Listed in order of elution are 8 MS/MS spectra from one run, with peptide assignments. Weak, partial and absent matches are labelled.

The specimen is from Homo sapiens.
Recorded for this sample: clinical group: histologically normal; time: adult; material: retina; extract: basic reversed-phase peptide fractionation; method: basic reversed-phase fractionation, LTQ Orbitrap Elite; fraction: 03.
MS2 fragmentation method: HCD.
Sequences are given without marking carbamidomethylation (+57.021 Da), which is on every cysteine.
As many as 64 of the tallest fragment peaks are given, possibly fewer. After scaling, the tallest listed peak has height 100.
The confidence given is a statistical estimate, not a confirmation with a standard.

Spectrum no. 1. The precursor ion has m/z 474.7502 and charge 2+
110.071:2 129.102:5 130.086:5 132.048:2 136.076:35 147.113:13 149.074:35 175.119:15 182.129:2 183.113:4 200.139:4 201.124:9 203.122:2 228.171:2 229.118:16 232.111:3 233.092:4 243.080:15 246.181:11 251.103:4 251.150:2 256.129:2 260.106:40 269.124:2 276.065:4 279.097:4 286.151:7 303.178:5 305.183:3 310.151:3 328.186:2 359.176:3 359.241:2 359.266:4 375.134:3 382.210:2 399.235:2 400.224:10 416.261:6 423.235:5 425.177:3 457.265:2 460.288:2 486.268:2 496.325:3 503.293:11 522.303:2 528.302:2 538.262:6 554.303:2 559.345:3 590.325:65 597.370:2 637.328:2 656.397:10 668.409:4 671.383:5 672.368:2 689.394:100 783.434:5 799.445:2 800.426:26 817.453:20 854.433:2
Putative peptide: MQVSSLQR
Certainty: very high
Assignments: 175.12 = y1, 303.18 = y2, 416.26 = y3, 503.29 = y4, 590.33 = y5, 689.39 = y6, 817.45 = y7, 260.11 = b2, 359.18 = b3, 286.15 = y2-NH3, 399.24 = y3-NH3, 486.27 = y4-NH3, 671.38 = y6-H2O, 672.37 = y6-NH3, 799.45 = y7-H2O, 800.43 = y7-NH3, 400.22 = y7-H2O^2, 243.08 = b2-NH3, 232.11 = a2, 183.11 = int(SL-H2O), 201.12 = int(SL)
Looks chimeric with: YDATHLVK (2+, m/z 473.75): 147.11 = y1, 246.18 = y2, 279.10 = b2, 359.27 = y3, 496.33 = y4, 597.37 = y5, 668.41 = y6, 783.43 = y7

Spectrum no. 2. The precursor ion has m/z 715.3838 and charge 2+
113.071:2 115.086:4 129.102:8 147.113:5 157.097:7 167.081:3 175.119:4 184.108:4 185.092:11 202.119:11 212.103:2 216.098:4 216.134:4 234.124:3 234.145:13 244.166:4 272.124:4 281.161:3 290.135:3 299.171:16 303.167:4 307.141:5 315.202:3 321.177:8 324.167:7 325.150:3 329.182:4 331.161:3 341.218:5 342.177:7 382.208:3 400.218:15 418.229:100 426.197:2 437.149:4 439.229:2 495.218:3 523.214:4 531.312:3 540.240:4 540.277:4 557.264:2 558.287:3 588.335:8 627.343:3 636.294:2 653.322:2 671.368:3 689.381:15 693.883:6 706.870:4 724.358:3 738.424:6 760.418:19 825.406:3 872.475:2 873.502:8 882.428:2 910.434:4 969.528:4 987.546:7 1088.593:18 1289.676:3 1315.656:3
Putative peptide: PSR[+0.9840]TNLATGIPSSK
Certainty: very high
Assignments: 147.11 = y1, 234.15 = y2, 321.18 = y3, 418.23 = y4, 531.31 = y5, 588.34 = y6, 689.38 = y7, 760.42 = y8, 873.50 = y9, 987.55 = y10, 1088.59 = y11, 185.09 = b2, 342.18 = b3, 557.26 = b5, 129.10 = y1-H2O, 216.13 = y2-H2O, 303.17 = y3-H2O, 400.22 = y4-H2O, 671.37 = y7-H2O, 969.53 = y10-H2O, 167.08 = b2-H2O, 324.17 = b3-H2O, 325.15 = b3-NH3, 426.20 = b4-NH3, 540.24 = b5-NH3, 653.32 = b6-NH3, 724.36 = b7-NH3, 825.41 = b8-NH3, 882.43 = b9-NH3, 157.10 = a2, 706.87 = precursor-NH3^2, 216.10 = int(TN), 272.12 = int(PSS), 299.17 = int(NLA), 329.18 = int(TNL)

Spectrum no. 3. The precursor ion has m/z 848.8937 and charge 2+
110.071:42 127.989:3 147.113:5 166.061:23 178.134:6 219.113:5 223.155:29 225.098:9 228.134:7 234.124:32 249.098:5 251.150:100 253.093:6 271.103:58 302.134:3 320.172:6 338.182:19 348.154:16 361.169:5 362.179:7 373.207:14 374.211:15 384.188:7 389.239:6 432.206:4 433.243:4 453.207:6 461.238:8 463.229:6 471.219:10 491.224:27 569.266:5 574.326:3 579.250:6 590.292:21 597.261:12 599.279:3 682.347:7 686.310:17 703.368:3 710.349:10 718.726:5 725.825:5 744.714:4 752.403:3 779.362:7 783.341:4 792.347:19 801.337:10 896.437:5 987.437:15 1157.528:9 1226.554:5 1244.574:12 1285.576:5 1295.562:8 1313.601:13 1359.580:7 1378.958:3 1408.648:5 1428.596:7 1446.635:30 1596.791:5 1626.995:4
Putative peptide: LHSDSGISVDSQSLHD
Certainty: very high
Assignments: 271.10 = y2, 384.19 = y3, 471.22 = y4, 599.28 = y5, 686.31 = y6, 801.34 = y7, 987.44 = y9, 1244.57 = y12, 1446.64 = y14, 792.35 = y15^2, 251.15 = b2, 338.18 = b3, 453.21 = b4, 597.26 = b6, 710.35 = b7, 896.44 = b9, 1226.55 = b12, 1313.60 = b13, 253.09 = y2-H2O, 320.17 = b3-H2O, 579.25 = b6-H2O, 779.36 = b8-H2O, 223.16 = a2, 569.27 = a6, 682.35 = a7, 225.10 = int(HS), 302.13 = int(SVD), 110.07 = imm. H

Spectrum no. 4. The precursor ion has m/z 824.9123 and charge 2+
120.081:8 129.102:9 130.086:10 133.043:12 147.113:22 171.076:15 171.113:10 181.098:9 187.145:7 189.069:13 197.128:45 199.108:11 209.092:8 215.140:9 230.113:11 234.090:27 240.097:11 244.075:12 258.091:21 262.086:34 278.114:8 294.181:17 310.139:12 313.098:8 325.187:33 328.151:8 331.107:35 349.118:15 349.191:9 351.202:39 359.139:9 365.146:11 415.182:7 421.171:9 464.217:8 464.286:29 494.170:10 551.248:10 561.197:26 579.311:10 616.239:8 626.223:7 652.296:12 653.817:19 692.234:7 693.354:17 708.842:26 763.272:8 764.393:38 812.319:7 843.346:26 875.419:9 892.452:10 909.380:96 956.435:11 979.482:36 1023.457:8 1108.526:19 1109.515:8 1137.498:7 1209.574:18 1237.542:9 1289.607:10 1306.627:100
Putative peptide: LTQPTESQANDIGFK
Certainty: very high
Assignments: 147.11 = y1, 294.18 = y2, 351.20 = y3, 464.29 = y4, 579.31 = y5, 693.35 = y6, 764.39 = y7, 892.45 = y8, 979.48 = y9, 1108.53 = y10, 1209.57 = y11, 1306.63 = y12, 653.82 = y12^2, 215.14 = b2, 129.10 = y1-H2O, 130.09 = y1-NH3, 875.42 = y8-NH3, 1289.61 = y12-NH3, 708.84 = y13-H2O^2, 197.13 = b2-H2O, 325.19 = b3-H2O, 187.15 = a2, 171.11 = int(IG), 181.10 = int(PT-H2O), 199.11 = int(PT), 230.11 = int(TQ), 310.14 = int(PTE-H2O), 328.15 = int(PTE), 415.18 = int(PTES), 120.08 = imm. F

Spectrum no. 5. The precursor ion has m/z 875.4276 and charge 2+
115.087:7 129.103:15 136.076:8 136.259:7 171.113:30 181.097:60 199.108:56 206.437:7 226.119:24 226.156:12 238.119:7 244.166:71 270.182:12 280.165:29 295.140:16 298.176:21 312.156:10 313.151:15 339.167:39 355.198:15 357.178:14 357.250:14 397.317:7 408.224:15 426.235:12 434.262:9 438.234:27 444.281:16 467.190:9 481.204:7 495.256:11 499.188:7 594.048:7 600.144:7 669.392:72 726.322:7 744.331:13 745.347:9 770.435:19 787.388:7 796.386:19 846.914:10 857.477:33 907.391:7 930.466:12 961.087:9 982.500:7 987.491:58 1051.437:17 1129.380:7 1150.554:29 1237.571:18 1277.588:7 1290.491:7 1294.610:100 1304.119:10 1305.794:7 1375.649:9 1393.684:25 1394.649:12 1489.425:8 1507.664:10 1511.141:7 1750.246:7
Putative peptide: GTPTVGSYGCTPQSLPK
Certainty: very high
Assignments: 244.17 = y2, 357.25 = y3, 444.28 = y4, 669.39 = y6, 770.44 = y7, 930.47 = y8, 987.49 = y9, 1150.55 = y10, 1237.57 = y11, 1294.61 = y12, 1393.68 = y13, 796.39 = y15^2, 846.91 = y16^2, 357.18 = b4, 129.10 = y1-H2O, 226.16 = y2-H2O, 1277.59 = y12-NH3, 1375.65 = y13-H2O, 787.39 = y15-H2O^2, 238.12 = b3-H2O, 339.17 = b4-H2O, 438.23 = b5-H2O, 495.26 = b6-H2O, 745.35 = b8-H2O, 171.11 = int(TP-CO), 181.10 = int(TP-H2O), 199.11 = int(TP), 226.12 = int(PQ), 280.17 = int(PTV-H2O), 295.14 = int(PQS-H2O), 298.18 = int(PTV), 313.15 = int(PQS), 355.20 = int(PTVG), 426.24 = int(PQSL), 136.08 = imm. Y

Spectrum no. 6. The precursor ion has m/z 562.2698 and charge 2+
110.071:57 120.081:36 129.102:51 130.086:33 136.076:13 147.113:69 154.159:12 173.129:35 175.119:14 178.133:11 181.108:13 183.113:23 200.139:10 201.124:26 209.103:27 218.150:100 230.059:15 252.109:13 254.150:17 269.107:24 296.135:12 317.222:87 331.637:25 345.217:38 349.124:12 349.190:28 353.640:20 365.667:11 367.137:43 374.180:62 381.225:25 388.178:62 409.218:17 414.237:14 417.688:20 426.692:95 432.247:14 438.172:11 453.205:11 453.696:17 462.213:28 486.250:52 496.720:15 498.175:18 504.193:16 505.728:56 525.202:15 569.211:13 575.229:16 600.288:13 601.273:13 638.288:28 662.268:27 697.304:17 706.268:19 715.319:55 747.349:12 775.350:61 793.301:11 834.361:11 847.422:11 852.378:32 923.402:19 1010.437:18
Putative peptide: LSAHNN[+0.9840]HMAK
Certainty: moderate
Other possibilities: LSAHN[+0.9840]NHMAK (very low)
Assignments, assuming the first: 147.11 = y1, 218.15 = y2, 349.19 = y3, 486.25 = y4, 601.27 = y5, 715.32 = y6, 852.38 = y7, 426.69 = y7^2, 462.21 = y8^2, 1010.44 = y9, 505.73 = y9^2, 201.12 = b2, 409.22 = b4, 638.29 = b6, 775.35 = b7, 388.18 = b7^2, 453.70 = b8^2, 129.10 = y1-H2O, 130.09 = y1-NH3, 200.14 = y2-H2O, 496.72 = y9-H2O^2, 183.11 = b2-H2O, 254.15 = b3-H2O, 173.13 = a2, 381.23 = a4, 747.35 = a7, 181.11 = int(AH-CO), 209.10 = int(AH), 252.11 = int(HN), 269.11 = int(HM), 296.14 = int(SAH), 367.14 = int(HNN[+0.9840]), 438.17 = int(AHNN[+0.9840]), 498.18 = int(NN[+0.9840]HM), 504.19 = int(HNN[+0.9840]H), 110.07 = imm. H

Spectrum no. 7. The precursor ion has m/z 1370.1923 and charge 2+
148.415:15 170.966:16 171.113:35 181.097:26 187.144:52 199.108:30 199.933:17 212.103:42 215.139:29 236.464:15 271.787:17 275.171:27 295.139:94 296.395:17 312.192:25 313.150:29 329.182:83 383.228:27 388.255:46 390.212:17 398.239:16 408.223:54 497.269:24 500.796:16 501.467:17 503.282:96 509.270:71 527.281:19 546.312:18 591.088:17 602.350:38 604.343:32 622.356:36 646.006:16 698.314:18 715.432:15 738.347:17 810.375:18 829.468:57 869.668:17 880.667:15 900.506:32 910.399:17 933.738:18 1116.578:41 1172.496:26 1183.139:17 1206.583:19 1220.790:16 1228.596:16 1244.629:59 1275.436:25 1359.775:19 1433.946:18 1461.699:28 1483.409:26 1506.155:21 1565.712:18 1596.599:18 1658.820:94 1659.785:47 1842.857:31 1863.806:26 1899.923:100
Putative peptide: TINPTIAEGPSPTSEGASEANLVDLQK
Certainty: very high
Assignments: 275.17 = y2, 388.26 = y3, 503.28 = y4, 602.35 = y5, 715.43 = y6, 829.47 = y7, 900.51 = y8, 1116.58 = y10, 1658.82 = y16, 1899.92 = y19, 215.14 = b2, 329.18 = b3, 527.28 = b5, 408.22 = b4-H2O, 509.27 = b5-H2O, 622.36 = b6-H2O, 187.14 = a2, 171.11 = int(PT-CO), 181.10 = int(PT-H2O), 199.11 = int(PT), 212.10 = int(NP), 295.14 = int(NPT-H2O), 312.19 = int(PTI), 313.15 = int(NPT), 383.23 = int(PTIA), 398.24 = int(ANLV)

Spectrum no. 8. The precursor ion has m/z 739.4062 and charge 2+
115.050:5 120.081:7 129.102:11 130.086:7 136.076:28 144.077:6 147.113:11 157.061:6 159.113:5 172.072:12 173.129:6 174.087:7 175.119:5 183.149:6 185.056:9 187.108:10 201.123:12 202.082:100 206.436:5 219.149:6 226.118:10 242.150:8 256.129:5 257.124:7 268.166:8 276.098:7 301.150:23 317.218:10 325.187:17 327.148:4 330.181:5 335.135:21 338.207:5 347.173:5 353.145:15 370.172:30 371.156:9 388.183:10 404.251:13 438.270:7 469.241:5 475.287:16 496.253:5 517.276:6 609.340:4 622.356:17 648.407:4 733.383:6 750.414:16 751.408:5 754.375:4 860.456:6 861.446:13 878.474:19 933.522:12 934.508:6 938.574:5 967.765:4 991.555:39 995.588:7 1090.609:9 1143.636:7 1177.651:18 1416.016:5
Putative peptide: SNVSVLQQFASGLK
Certainty: very high
Assignments: 147.11 = y1, 317.22 = y3, 404.25 = y4, 475.29 = y5, 622.36 = y6, 750.41 = y7, 878.47 = y8, 991.56 = y9, 1177.65 = y11, 202.08 = b2, 301.15 = b3, 388.18 = b4, 129.10 = y1-H2O, 130.09 = y1-NH3, 733.38 = y7-NH3, 860.46 = y8-H2O, 861.45 = y8-NH3, 185.06 = b2-NH3, 370.17 = b4-H2O, 371.16 = b4-NH3, 469.24 = b5-H2O, 174.09 = a2, 159.11 = int(VS-CO), 187.11 = int(VS), 242.15 = int(LQ), 257.12 = int(QQ), 347.17 = int(QFA), 517.28 = int(LQQF), 120.08 = imm. F